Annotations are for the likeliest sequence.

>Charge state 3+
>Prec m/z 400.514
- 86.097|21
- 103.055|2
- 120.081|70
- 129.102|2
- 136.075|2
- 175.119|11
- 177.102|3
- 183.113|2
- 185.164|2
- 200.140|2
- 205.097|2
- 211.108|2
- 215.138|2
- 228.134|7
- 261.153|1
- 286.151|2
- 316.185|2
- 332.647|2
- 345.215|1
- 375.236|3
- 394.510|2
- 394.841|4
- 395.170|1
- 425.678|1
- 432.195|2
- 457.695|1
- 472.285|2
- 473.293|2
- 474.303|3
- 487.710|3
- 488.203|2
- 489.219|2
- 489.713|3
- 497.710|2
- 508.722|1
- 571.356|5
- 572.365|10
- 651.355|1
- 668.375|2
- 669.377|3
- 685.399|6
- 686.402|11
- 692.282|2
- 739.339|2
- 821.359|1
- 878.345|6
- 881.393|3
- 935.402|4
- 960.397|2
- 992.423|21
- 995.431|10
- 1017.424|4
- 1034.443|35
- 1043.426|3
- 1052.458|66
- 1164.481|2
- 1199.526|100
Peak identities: none
Match: not identified
Neutral mass: 1198.520 Da

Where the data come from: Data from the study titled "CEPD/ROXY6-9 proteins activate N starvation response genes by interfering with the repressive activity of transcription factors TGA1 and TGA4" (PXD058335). The analysed material came from Arabidopsis thaliana. For digestion, trypsin was used. MS/MS acquired on Q Exactive HF. Multiply charged fragments may be listed at their singly charged m/z, since the data were charge-deconvoluted.